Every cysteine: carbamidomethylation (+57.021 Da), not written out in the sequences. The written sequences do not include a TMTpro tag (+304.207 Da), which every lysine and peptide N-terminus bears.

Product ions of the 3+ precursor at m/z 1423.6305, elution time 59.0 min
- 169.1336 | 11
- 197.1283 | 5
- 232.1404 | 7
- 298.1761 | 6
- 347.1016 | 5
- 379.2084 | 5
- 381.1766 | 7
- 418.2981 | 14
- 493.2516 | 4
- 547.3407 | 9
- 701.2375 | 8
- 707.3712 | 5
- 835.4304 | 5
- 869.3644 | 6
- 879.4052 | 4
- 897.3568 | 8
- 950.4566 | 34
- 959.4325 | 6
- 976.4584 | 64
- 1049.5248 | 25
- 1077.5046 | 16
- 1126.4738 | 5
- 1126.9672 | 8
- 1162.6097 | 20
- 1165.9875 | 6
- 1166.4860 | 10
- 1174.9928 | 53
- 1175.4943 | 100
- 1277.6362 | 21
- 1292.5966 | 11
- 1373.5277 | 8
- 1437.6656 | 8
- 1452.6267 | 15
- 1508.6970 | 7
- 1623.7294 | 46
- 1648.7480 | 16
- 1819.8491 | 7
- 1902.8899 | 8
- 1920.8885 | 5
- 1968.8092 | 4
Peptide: IECQDVLDCADPVTPPGECCPVCSQTPGGGNTNFGR, probability 99%
Molecular formula: C168[13C]7H275N49[15N]2O63S5; Theoretical neutral mass: 4267.8662 Da; Precursor error: +0.8 ppm; Explained intensity: 96%; Bond coverage: 24 of 35; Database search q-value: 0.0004; Organism: Homo sapiens; Precursor neutral mass: 4267.870 Da; Order not fixed by the main ion series: P12-V13, P16-E18, P21-V22, S24-Q25, G28-T32, G35-R36
What each peak is:
- 169.1336 | 11 (PV-CO internal)
- 197.1283 | 5 (PV internal)
- 232.1404 | 7 (y2)
- 298.1761 | 6 (PVT internal)
- 347.1016 | 5 (DCA internal)
- 379.2084 | 5 (y3)
- 381.1766 | 7 (PPGE internal)
- 418.2981 | 14 (b1)
- 493.2516 | 4 (y4)
- 547.3407 | 9 (b2)
- 701.2375 | 8 (PPGECC internal)
- 707.3712 | 5 (b3)
- 835.4304 | 5 (b4)
- 869.3644 | 6 (?)
- 879.4052 | 4 (y9)
- 897.3568 | 8 (?)
- 950.4566 | 34 (b5)
- 959.4325 | 6 (y10-NH3)
- 976.4584 | 64 (y10)
- 1049.5248 | 25 (b6)
- 1077.5046 | 16 (y11)
- 1126.4738 | 5 (y21^2)
- 1126.9672 | 8 (y21^2 M+1)
- 1162.6097 | 20 (b7)
- 1165.9875 | 6 (y22-H2O^2)
- 1166.4860 | 10 (y22-NH3^2)
- 1174.9928 | 53 (y22^2)
- 1175.4943 | 100 (y22^2 M+1)
- 1277.6362 | 21 (b8)
- 1292.5966 | 11 (y13)
- 1373.5277 | 8 (?)
- 1437.6656 | 8 (b9)
- 1452.6267 | 15 (y14)
- 1508.6970 | 7 (b10)
- 1623.7294 | 46 (b11)
- 1648.7480 | 16 (y16)
- 1819.8491 | 7 (b13)
- 1902.8899 | 8 (b14-H2O)
- 1920.8885 | 5 (b14)
- 1968.8092 | 4 (y18)

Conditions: The sample was obtained from Homo sapiens. Recorded for this sample: material: aortic valve leaflet; extract: guanidine HCl extract, glycopeptide enriched (HILIC-Z); multiplexed groups: control valve, noncalcified and calcified regions of diseased valve, pooled reference. Peptides were produced with trypsin as the protease. Recorded with HCD fragmentation (instrument: Orbitrap Ascend).